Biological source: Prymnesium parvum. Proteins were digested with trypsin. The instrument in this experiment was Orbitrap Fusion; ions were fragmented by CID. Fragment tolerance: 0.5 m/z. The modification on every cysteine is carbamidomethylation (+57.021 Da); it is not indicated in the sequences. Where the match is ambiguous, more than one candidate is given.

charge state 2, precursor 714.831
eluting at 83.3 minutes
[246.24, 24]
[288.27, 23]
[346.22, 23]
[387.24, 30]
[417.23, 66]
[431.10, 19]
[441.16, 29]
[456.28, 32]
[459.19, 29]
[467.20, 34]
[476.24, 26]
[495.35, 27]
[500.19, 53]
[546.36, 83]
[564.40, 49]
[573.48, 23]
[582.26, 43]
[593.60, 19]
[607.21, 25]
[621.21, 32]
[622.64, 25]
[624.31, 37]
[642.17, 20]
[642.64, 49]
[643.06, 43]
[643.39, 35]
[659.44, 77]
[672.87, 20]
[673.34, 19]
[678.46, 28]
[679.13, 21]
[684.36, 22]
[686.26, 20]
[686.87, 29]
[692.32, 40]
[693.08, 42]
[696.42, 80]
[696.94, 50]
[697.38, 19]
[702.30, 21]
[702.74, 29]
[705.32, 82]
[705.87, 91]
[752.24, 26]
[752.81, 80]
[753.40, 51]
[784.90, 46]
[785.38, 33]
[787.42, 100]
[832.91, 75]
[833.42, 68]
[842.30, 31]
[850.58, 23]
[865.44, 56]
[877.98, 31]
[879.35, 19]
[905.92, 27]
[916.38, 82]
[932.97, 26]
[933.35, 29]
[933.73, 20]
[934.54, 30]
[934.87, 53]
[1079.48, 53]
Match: EGYYEQLEEIR
Estimated probability: 99%
Modifications: none
Formula: C63H93N15O23
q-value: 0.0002
Source protein: C2 domain-containing protein (AB1Y20_014132, A0AB34IHM8)
Precursor neutral mass: 1427.647 Da
Stretches of unproven order: E1-Y3, I10-R11
Peak assignments:
288.27 y(2)
417.23 y(3)
495.35 b(4)-18
546.36 y(4)
642.17 b(5)
659.44 y(5)
705.87 p-18^2
752.24 b(6)-18
787.42 y(6)
916.38 y(7)
1079.48 y(8)